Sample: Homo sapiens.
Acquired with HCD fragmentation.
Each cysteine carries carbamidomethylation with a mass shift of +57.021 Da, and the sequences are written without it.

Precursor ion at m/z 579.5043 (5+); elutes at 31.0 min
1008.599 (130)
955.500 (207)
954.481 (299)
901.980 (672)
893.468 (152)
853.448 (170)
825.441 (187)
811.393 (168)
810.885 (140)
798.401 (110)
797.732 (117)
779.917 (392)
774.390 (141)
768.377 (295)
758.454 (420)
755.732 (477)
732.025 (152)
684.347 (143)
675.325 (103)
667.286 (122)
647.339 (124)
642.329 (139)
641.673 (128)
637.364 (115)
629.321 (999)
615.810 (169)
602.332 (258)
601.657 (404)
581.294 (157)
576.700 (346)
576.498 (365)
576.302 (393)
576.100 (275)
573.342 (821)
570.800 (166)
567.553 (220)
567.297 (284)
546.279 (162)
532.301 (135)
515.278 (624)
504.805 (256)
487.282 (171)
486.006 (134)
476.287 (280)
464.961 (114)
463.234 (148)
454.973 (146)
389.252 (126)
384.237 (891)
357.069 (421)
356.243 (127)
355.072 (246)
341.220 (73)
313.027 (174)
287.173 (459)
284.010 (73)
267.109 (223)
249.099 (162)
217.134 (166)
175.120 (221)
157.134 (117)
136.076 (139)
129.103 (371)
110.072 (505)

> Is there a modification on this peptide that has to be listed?
No.

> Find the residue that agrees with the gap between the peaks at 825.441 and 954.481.
The observed gap, 129.040, agrees with the residue mass of glutamate (E), 129.043.

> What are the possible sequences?
RGVAMNPVEHPFGGGNHQHIGKPSTIR
Estimated probability: 99%
Runners-up: none

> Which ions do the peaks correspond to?
mz,ion
110.072,Imm-H
175.120,y1
249.099,int. EH-H2O
267.109,int. EH
287.173,y5^2
356.243,a4
384.237,b4
389.252,y3
463.234,int. PVEH
476.287,y4
487.282,a5
504.805,y9^2
515.278,b5
546.279,b10^2
573.342,y5
576.100,precursor-NH3^5
576.302,precursor-NH3^5 13C
576.498,precursor-NH3^5 13C2
576.700,precursor-NH3^5 13C3
601.657,y17^3
629.321,b6
637.364,y11^2
647.339,y18^3
755.732,y21^3
758.454,y7
774.390,b22^3
779.917,y15^2
810.885,b16^2
811.393,b16^2 13C
825.441,b8
853.448,y16^2
893.468,y17-NH3^2
901.980,y17^2
954.481,b9
1008.599,y9

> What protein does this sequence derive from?
Large ribosomal subunit protein uL2 (RPL8, P62917), residues 200 to 226.

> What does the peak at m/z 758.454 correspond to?
The peak at m/z 758.454 comes from y7, that is, the last 7 residues (GKPSTIR), charge 1+.

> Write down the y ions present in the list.
y1, y3, y4, y5, y7, y9, y11, y15, y16, y17, y18 and y21.